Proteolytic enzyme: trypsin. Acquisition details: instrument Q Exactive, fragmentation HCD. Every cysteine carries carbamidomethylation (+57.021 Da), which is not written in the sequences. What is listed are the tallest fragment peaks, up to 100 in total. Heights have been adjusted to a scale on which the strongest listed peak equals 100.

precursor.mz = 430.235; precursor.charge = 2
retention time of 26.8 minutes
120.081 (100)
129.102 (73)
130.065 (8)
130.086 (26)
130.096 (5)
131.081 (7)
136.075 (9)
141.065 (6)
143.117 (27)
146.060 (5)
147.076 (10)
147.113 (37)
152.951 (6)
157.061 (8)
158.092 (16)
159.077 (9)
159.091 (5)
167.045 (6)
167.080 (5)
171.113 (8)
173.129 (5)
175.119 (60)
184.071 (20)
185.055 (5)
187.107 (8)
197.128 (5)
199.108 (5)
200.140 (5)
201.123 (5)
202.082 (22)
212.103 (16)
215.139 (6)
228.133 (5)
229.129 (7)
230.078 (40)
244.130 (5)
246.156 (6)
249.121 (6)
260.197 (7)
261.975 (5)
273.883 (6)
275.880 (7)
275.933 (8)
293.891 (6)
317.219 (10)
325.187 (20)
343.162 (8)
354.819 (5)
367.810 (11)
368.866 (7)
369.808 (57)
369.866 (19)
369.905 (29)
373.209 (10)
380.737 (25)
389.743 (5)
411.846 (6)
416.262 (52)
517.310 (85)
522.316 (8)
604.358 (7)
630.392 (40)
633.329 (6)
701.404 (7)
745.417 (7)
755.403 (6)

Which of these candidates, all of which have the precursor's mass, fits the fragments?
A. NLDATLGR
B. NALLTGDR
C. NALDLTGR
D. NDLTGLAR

D
Matching the b and y ions to the spectrum gives 6 for A, 3 for B, 3 for C and 8 for D.

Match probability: 99%
Fragment assignments:
158.092  y1-17
175.119  y1
202.082  a2
229.129  y2-17
230.078  b2
246.156  y2
343.162  b3
416.262  y4
517.310  y5
630.392  y6
745.417  y7